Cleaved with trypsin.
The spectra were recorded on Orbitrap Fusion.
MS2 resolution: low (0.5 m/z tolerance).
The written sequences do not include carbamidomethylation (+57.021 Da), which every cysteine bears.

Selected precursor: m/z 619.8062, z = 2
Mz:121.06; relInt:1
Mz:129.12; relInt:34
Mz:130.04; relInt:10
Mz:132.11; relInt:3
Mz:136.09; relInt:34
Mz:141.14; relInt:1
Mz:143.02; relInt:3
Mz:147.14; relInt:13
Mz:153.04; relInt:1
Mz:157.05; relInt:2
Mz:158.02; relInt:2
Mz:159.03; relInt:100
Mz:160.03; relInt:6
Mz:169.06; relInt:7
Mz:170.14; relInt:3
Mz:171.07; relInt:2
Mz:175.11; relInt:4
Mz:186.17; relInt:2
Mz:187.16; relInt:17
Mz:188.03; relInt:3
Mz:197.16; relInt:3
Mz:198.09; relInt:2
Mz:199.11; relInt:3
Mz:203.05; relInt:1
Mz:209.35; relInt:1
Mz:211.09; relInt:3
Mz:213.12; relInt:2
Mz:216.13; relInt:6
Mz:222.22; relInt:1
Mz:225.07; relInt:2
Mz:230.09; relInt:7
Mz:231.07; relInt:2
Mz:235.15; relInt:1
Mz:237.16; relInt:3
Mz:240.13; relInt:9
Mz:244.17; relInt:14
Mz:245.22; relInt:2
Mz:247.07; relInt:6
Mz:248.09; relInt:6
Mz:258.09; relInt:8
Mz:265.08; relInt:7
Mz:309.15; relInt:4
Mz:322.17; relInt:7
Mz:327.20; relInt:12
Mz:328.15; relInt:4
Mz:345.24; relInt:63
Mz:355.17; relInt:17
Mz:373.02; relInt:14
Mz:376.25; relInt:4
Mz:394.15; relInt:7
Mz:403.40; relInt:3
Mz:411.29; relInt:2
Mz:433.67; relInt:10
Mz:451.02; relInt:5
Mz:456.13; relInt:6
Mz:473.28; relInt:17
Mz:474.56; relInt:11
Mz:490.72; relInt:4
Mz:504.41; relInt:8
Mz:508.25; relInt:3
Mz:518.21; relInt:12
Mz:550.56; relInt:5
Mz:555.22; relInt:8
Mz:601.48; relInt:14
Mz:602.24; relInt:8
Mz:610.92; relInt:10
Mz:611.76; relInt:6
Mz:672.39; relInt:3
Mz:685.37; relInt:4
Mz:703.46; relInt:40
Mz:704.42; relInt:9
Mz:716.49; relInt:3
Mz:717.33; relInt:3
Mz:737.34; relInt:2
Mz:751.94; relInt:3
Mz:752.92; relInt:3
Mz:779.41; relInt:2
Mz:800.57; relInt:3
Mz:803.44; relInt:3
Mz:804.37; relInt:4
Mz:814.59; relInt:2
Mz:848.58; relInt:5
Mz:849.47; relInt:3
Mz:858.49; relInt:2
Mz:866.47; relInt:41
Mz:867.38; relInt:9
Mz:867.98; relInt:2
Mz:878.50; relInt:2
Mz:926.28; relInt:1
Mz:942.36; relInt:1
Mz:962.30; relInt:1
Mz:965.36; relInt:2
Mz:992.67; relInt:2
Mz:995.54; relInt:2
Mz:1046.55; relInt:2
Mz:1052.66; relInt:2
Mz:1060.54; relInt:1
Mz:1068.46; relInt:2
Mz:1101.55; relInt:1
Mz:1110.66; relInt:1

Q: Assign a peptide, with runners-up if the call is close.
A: EGWYTEKPTK
Probability correct: 0.99
Also possible: n/a

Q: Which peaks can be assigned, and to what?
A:
147.14,y1
248.09,y2
345.24,y3
473.28,y4
703.46,y6
866.47,y7
433.67,y7 2+
555.22,y9 2+
187.16,b2
373.02,b3
129.12,y1-H2O
230.09,y2-H2O
327.20,y3-H2O
685.37,y6-H2O
169.06,b2-H2O
355.17,b3-H2O
518.21,b4-H2O
508.25,a4
610.92,precursor-H2O 2+
136.09,imm. Y
704.42,y6 iso1
867.38,y7 iso1

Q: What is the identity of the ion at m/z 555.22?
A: The peak at m/z 555.22 is assigned to y9 2+, which represents the last 9 residues (GWYTEKPTK), charge 2+.